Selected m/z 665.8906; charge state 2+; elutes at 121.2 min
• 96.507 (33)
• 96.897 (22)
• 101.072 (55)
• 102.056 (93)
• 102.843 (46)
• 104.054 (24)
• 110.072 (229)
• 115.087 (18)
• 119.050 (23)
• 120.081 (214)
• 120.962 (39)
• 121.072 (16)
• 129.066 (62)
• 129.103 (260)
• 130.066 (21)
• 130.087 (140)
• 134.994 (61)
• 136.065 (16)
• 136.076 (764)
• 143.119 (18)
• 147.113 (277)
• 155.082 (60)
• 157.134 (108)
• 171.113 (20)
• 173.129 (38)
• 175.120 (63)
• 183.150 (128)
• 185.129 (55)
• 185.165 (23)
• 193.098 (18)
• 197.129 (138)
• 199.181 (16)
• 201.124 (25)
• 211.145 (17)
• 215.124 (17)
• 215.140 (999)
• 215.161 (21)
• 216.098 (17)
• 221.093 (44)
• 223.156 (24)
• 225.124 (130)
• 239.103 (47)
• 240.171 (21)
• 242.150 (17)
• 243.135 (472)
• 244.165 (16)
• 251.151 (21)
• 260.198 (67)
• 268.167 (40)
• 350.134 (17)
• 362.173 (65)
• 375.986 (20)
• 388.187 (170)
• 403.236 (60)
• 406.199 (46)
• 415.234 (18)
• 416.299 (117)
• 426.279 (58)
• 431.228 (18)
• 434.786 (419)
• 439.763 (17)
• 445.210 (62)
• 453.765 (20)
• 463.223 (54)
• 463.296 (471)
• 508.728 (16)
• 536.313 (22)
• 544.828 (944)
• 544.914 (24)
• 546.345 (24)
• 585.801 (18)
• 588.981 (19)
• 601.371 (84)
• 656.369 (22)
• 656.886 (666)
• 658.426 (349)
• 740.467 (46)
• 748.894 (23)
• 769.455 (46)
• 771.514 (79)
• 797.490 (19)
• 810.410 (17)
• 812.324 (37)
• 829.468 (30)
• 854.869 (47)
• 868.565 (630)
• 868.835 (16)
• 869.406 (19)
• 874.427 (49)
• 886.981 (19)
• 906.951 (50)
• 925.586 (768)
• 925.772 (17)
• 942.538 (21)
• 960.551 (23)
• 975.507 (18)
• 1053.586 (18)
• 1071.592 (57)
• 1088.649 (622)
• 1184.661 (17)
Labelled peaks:
- 147.113: y1 +K
- 260.198: y2 +I
- 416.299: y3 +R
- 658.426: y5 +LE
- 771.514: y6 +I
- 868.565: y7 +P
- 434.786: y7^2+
- 925.586: y8 +G
- 463.296: y8^2+
- 1088.649: y9 +Y
- 544.828: y9^2+
- 601.371: y10^2+ +I
- 243.135: b2 +EI
- 406.199: b3 +Y
- 463.223: b4 +G
- 1071.592: b9
- 1184.661: b10 +I
- 129.103: y1-18
- 130.087: y1-17
- 536.313: y9-17^2+
- 225.124: b2-18
- 388.187: b3-18
- 445.210: b4-18
- 102.056: a1
- 215.140: a2
- 656.886: precursor-18^2+
- 155.082: GP internal
- 183.150: PI-28 internal
- 193.098: YG-28 internal
- 211.145: PI internal
- 221.093: YG internal
- 268.167: GPI internal
- 431.228: IYGP internal
- 136.076: imm. Y
Likeliest peptide: EIYGPILERIK
Assignment confidence: 99%
Competing matches: none
PTMs: none
Chemical formula: C62H103N15O17
Precursor error: +0.8 ppm
Explained intensity: 78%
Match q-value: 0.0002
Protein's organism: Mus musculus

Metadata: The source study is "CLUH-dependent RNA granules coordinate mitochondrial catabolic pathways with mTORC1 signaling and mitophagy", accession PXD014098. The sample analysed here came from Mus musculus. Enzyme used for proteolysis: trypsin. Instrument: Q Exactive; fragmentation: HCD.